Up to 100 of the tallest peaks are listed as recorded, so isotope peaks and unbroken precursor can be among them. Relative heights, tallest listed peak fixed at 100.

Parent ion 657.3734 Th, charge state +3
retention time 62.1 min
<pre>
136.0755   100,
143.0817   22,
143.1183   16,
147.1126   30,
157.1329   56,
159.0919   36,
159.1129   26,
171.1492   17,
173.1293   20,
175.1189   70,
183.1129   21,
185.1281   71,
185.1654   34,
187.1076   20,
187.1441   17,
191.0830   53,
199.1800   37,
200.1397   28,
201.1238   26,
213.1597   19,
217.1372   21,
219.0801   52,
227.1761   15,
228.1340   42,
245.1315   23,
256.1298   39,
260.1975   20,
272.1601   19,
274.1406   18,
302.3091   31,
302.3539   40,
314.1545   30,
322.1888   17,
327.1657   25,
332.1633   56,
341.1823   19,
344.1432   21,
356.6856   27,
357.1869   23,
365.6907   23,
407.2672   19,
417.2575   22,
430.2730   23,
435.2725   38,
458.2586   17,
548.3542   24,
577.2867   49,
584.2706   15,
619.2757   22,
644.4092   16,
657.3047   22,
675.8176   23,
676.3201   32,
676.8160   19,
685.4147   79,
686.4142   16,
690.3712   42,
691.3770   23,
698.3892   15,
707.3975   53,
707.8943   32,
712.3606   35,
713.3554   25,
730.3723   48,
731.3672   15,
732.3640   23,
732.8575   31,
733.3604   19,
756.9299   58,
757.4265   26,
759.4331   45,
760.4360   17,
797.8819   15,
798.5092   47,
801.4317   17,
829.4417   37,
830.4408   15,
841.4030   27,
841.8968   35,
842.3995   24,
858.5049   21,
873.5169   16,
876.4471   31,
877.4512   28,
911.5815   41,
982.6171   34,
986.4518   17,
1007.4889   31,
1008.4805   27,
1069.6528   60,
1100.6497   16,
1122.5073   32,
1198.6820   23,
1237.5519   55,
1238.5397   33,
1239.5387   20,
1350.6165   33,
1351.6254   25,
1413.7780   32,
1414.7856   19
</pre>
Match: IASSVVGGTESALIHILFR - very high
Modified residues: none; Intensity explained: 29%; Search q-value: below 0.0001; Protein: DNA-directed RNA polymerase subunit (QR46_1940, A0A132NVH2); Measured neutral mass: 1969.098 Da; Residues the ladder does not order: I1-A2, S4-V5, G7-T9
Assignments: 157.1329 = a2, 175.1189 = y1, 185.1281 = b2, 256.1298 = int(SSV-H2O), 272.1601 = b3, 274.1406 = int(SSV), 322.1888 = y2, 341.1823 = b4-H2O, 435.2725 = y3, 458.2586 = b5, 548.3542 = y4, 685.4147 = y5, 686.4142 = y5 13C, 698.3892 = y13-H2O(2+), 707.3975 = y13(2+), 707.8943 = y13(2+) 13C, 756.9299 = y14(2+), 757.4265 = y14(2+) 13C, 911.5815 = y7, 982.6171 = y8, 1069.6528 = y9, 1198.6820 = y10, 1413.7780 = y13, 1414.7856 = y13 13C
Apparently also in the isolation window: KVTEANSVISMLIDDMWIC[+57.0215]NKR (4+, m/z 656.58): 417.2575 = y3, 577.2867 = y4, 690.3712 = y5, 730.3723 = b7, 829.4417 = b8, 876.4471 = y6, 1007.4889 = y7, 1237.5519 = y9

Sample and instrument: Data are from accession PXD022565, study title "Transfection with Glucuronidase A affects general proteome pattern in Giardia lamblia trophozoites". The material is from Giardia duodenalis assemblage B. The study tests how stable transfection with a plasmid expressing a foreign gene (E. coli glucuronidase A, GusA, with a puromycin resistance marker) changes the whole proteome of Giardia lamblia WBC6 trophozoites. Untransfected and GusA-transfected trophozoites were compared by label-free shotgun proteomics with three biological replicates each and three repeat injections. Conditions of this sample: strain: WBC6; material: trophozoites; genotype: wild type (untransfected); medium: modified TYI-S-33. Digested with trypsin. Instrument: Q Exactive HF (fragmentation by HCD).